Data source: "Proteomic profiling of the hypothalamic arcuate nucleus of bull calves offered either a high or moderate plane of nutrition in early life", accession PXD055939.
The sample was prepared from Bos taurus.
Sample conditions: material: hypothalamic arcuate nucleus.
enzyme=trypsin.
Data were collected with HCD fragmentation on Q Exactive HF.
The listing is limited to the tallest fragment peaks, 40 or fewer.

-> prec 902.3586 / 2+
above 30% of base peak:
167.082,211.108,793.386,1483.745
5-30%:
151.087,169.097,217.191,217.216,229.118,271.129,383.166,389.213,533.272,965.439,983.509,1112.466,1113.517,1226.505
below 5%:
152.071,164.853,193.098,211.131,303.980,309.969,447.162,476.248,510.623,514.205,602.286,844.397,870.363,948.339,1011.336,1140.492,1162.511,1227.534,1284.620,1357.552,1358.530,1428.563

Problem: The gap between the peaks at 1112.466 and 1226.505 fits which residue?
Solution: The step is 114.039; asparagine (N) has residue mass 114.043 and matches it.

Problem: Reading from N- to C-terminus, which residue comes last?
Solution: The residue is lysine (K).

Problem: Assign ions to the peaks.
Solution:
y4+ 389.21
y5+ 476.25
y6+ 533.27
y8+ 793.39
y10+ 965.44
y11+ 1112.47
y12+ 1226.51
y13+ 1357.55
y14+ 1428.56
b6+ 447.16
b11+ 1011.34
y12-CH4SO+ 1162.51
b6-CH4SO+ 383.17
b7-CH4SO+ 514.21
parent-CH4SO++ 870.36

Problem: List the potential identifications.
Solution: M(ox)GGGGAMNM(ox)GDPYGSGGQK - very high

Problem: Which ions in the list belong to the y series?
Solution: y4, y5, y6, y8, y10, y11, y12, y13 and y14.

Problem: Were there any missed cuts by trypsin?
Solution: No, none.